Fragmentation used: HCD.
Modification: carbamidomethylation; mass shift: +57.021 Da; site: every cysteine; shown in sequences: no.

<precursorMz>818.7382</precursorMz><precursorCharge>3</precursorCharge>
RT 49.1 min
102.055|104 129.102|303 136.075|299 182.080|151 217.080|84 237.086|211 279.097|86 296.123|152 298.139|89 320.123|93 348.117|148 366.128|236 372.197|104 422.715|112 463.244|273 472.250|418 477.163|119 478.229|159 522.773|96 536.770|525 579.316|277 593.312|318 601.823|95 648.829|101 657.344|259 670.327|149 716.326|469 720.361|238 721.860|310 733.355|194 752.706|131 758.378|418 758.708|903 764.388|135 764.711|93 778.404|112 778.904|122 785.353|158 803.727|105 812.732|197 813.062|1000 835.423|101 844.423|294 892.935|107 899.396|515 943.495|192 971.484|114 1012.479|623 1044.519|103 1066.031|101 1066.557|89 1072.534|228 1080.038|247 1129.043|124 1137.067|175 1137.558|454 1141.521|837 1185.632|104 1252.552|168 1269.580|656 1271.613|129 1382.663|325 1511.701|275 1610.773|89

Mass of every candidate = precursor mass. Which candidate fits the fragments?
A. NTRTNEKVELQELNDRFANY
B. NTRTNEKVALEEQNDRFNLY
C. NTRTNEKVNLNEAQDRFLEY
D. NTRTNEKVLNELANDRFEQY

A, NTRTNEKVELQELNDRFANY. Matched ions (b and y): 28 for A, 10 for B, 11 for C and 10 for D.

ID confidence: 0.99
Labelled peaks: 813.062 -> prec-NH3+++, 1141.521 -> y9, 1269.580 -> y10, 1012.479 -> y8, 536.770 -> b9++, 899.396 -> y7, 716.326 -> b6, 472.250 -> b8++, 1382.663 -> y11, 593.312 -> b10++, 721.860 -> b12++, 136.075 -> immonium Y, 844.423 -> b7, 1511.701 -> y12, 463.244 -> b8-H2O++, 657.344 -> b11++, 1080.038 -> b18++, 1072.534 -> b9, 812.732 -> prec-H2O+++, 943.495 -> b8, 1137.067 -> b19++, 1252.552 -> y10-NH3, 785.353 -> y6, 296.123 -> y2, 182.080 -> y1, 670.327 -> y5, 778.904 -> b13++ iso1, 778.404 -> b13++, 422.715 -> b7++, 892.935 -> b15++, 372.197 -> b3, 102.055 -> immonium E, 1044.519 -> b17++, 835.423 -> b14++, 648.829 -> b11-NH3++, 1610.773 -> y13, 279.097 -> y2-NH3